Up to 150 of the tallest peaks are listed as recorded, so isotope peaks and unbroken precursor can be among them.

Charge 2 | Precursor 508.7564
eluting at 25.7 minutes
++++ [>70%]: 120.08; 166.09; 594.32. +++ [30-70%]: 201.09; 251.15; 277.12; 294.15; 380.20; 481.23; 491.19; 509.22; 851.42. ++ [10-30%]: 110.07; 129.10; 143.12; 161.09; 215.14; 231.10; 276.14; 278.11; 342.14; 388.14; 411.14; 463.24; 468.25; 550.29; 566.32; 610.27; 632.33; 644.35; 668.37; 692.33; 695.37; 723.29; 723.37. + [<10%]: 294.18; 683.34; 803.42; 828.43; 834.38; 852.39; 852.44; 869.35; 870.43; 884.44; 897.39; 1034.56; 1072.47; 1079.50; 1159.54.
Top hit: LHETLEQF, 99%
Molecular formula: C46H69N11O15 | Mass error: +0.8 ppm | Backbone bonds with an ion: 6 of 7 | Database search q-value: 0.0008 | Source protein: Protein PHOX4-like (LOC101499892, A0A3Q7XQ12) | Species: Cicer arietinum | Precursor neutral mass: 1015.498 Da
Peaks accounted for:
120.08,immonium F
166.09,y1+
215.14,internal TL
251.15,b2+
276.14,y2-H2O+
277.12,y2-NH3+
294.15,y2+
380.20,b3+
481.23,b4+
594.32,b5+
695.37,a6+
723.37,b6+
834.38,b7-NH3+
851.42,b7+

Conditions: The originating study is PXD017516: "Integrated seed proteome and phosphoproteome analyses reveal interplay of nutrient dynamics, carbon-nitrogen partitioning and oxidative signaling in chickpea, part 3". The sample was taken from Cicer arietinum. The sample was digested using trypsin. Instrument of acquisition: TripleTOF 6600.